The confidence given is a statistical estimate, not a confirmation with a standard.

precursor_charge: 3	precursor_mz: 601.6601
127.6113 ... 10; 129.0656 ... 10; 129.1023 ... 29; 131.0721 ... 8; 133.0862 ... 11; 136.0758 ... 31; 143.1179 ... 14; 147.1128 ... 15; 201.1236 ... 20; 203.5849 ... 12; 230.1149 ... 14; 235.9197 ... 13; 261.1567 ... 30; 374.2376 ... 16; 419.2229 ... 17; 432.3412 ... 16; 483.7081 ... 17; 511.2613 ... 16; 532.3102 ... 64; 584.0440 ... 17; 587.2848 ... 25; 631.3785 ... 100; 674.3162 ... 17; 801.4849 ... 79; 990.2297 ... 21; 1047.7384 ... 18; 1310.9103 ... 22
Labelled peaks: 147.1128: y1 +K; 261.1567: y2 +N; 374.2376: y3 +L; 532.3102: y5 +SA; 631.3785: y6 +V; 801.4849: y8 +GI; 587.2848: b6; 674.3162: b7 +S; 129.1023: y1-H2O; 201.1236: internal VT; 230.1149: internal TQ
What it could be:
1. PFGVGESVTQGIVSALNK (90%)
Modifications: none
Formula: C80H131N21O26
Calculated mass: 1801.9574 Da
Error: +0.6 ppm
Backbone bonds with an ion: 8 of 17
Observed mass: 1801.958 Da
Order taken from the database: P1-E6, V8-Q10, G11-I12, S14-A15

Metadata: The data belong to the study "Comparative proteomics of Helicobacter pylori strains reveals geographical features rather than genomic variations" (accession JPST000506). Recorded for this sample: organism: Helicobacter pylori. Digestion was done with trypsin.